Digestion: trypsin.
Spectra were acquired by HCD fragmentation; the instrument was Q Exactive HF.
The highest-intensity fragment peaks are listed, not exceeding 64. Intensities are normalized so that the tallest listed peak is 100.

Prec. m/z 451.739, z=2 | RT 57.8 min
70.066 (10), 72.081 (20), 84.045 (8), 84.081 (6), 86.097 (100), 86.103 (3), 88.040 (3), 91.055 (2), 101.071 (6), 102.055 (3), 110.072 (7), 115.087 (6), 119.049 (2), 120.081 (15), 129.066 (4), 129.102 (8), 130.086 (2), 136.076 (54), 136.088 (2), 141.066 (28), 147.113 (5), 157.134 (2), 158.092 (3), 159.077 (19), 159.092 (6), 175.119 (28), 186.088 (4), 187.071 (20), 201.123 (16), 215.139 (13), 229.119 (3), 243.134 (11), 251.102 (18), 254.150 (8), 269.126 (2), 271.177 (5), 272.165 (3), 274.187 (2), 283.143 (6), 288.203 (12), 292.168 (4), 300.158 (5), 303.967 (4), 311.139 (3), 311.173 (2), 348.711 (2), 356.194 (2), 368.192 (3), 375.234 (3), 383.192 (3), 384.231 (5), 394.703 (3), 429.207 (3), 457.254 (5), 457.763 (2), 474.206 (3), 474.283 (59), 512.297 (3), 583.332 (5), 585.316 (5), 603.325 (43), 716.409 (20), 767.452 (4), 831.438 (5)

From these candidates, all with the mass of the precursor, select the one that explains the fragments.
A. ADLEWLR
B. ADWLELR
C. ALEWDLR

Choose A, ADLEWLR.

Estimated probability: 99%
Marked peaks: 175.119 (y1) | 288.203 (y2) | 474.283 (y3) | 603.325 (y4) | 716.409 (y5) | 831.438 (y6) | 187.071 (b2) | 300.158 (b3) | 158.092 (y1-NH3) | 271.177 (y2-NH3) | 457.254 (y3-NH3) | 585.316 (y4-H2O) | 159.077 (a2) | 201.123 (int(DL-CO)) | 215.139 (int(LE-CO)) | 229.119 (int(DL)) | 243.134 (int(LE)) | 84.045 (immonium E-H2O) | 86.097 (immonium L/I) | 88.040 (immonium D) | 102.055 (immonium E) | 159.092 (immonium W)